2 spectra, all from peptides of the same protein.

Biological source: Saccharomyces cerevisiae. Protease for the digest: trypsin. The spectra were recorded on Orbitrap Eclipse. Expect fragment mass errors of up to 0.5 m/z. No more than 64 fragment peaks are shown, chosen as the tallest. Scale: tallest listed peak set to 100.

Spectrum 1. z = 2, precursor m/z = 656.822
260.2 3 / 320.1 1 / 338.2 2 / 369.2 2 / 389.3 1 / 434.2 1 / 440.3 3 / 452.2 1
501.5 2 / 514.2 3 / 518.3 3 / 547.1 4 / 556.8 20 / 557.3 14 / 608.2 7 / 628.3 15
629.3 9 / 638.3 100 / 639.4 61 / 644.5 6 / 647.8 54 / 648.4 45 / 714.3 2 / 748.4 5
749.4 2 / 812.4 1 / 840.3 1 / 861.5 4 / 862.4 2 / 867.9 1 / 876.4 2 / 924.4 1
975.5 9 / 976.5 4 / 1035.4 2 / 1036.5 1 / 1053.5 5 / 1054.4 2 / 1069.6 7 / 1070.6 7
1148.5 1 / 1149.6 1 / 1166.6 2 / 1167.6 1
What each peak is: 260.2 -> y(2) +IK, 389.3 -> y(3) +E, 518.3 -> y(4) +E, 748.4 -> y(6) +TE, 861.5 -> y(7) +L, 975.5 -> y(8) +N, 556.8 -> y(9)++ +H, 338.2 -> b(3) +EAH, 452.2 -> b(4) +N, 924.4 -> b(8), 1053.5 -> b(9) +E, 320.1 -> b(3)-H2O, 434.2 -> b(4)-H2O, 1035.4 -> b(9)-H2O, 1148.5 -> b(10)-H2O, 1149.6 -> b(10)-NH3, 638.3 -> a(6), 647.8 -> precursor-H2O++, 749.4 -> y(6) isotope, 862.4 -> y(7) isotope, 976.5 -> y(8) isotope, 1054.4 -> b(9) isotope
Best hit: EAHNLTEEEIK
Confidence: firm, 99%
Other contenders: none

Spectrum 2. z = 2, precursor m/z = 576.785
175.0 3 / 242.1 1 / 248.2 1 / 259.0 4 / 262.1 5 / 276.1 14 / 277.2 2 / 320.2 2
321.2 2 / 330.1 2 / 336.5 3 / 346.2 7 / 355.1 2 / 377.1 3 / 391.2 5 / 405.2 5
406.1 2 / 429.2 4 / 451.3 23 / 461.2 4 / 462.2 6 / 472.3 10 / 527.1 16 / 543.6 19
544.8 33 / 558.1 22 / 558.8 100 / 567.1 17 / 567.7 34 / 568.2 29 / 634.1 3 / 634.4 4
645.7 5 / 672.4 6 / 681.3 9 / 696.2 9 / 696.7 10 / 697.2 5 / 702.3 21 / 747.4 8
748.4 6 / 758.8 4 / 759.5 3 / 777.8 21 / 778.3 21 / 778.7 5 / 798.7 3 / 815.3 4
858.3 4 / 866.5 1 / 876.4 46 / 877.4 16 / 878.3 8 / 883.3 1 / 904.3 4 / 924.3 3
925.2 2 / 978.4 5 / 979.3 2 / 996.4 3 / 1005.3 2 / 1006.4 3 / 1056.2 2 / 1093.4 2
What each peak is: 175.0 -> y(1) +R, 451.3 -> y(3) +LY, 681.3 -> y(5) +DD, 996.4 -> y(8) +ISD, 472.3 -> b(4), 702.3 -> b(6) +DD, 815.3 -> b(7) +L, 778.3 -> y(6)-H2O, 567.7 -> precursor-H2O++
Best hit: RISDDDLYR
Confidence: firm, 98%
Other contenders: none

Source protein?
Cyclin CCL1 (CCL1, P37366).

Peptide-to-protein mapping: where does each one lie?
RISDDDLYR (42-50), EAHNLTEEEIK (89-99).

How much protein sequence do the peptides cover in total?
Coverage = 20/393 residues = 5%.